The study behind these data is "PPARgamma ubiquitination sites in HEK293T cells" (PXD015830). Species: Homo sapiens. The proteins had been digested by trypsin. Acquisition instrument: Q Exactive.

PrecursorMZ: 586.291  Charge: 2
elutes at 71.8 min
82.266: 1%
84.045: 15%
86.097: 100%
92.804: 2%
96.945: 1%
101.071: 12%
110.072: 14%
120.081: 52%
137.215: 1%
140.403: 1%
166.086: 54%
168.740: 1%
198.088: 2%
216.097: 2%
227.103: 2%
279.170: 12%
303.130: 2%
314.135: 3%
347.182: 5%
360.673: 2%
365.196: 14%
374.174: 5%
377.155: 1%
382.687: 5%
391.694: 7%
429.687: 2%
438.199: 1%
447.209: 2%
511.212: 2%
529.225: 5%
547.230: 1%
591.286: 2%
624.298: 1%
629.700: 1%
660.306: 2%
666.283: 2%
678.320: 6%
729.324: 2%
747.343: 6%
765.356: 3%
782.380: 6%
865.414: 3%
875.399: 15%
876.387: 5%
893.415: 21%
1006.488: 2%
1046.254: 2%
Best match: LNHPESSQLF
Confidence in the match: 99%
Also possible: nothing close
Elemental formula: C52H78N14O17
Theoretical neutral mass: 1170.5669 Da
Explained intensity: 90%
Source protein: Peroxisome proliferator-activated receptor gamma (PPARG, P37231)
Species: Homo sapiens
Measured neutral mass: 1170.567 Da
Termini: one end was not made by the enzyme
Identified fragments:
  166.086 y1+
  279.170 y2+
  365.196 b3+
  591.286 b5+
  678.320 b6+
  765.356 b7+
  893.415 b8+
  447.209 b8++
  1006.488 b9+
  347.182 b3-H2O+
  660.306 b6-H2O+
  747.343 b7-H2O+
  374.174 b7-H2O++
  875.399 b8-H2O+
  876.387 b8-NH3+
  438.199 b8-H2O++
  865.414 a8+
  198.088 internal-SQ-H2O
  216.097 internal-SQ
  227.103 internal-PE
  303.130 internal-SSQ
  314.135 internal-PES
  529.225 internal-PESSQ
  84.045 imm(E-H2O)
  86.097 imm(L/I)
  101.071 imm(Q)
  110.072 imm(H)
  120.081 imm(F)